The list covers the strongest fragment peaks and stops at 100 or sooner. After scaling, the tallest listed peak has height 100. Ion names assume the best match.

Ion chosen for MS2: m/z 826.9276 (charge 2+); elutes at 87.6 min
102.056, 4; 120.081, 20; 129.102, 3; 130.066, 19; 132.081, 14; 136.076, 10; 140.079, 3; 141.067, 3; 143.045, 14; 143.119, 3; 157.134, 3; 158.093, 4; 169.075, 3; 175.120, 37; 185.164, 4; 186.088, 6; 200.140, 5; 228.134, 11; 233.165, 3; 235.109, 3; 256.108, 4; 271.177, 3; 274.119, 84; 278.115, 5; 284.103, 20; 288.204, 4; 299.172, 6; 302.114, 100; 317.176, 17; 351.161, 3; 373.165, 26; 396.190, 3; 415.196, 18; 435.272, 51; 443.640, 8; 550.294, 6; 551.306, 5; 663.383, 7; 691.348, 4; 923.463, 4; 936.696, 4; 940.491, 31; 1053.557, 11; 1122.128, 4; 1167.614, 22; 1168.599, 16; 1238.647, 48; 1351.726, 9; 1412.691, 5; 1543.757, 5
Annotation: 120.081 -> imm. F, 136.076 -> imm. Y, 158.093 -> y1-NH3, 175.120 -> y1, 186.088 -> int AN, 200.140 -> int NL-CO, 228.134 -> int NL, 271.177 -> y2-NH3, 274.119 -> a2, 278.115 -> int NY, 284.103 -> b2-H2O, 288.204 -> y2, 299.172 -> int LAN, 302.114 -> b2, 415.196 -> b3, 435.272 -> y3, 550.294 -> y4, 663.383 -> y5, 923.463 -> y7-NH3, 940.491 -> y7, 1053.557 -> y8, 1167.614 -> y9, 1238.647 -> y10, 1351.726 -> y11
Sequence: DWLANLNYIDFLR
Confidence: 99%
Elemental formula: C78H113N19O21 | Mass error: +2.9 ppm | Explained intensity: 74% | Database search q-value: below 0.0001 | Observed mass: 1651.841 Da | Residues the ladder does not order: D1-W2, N7-Y8

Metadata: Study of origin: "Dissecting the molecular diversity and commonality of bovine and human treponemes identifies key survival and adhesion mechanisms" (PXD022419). Conditions of this sample: material: cell pellet. The proteins were cleaved with trypsin. What were the spectra measured on? Q Exactive.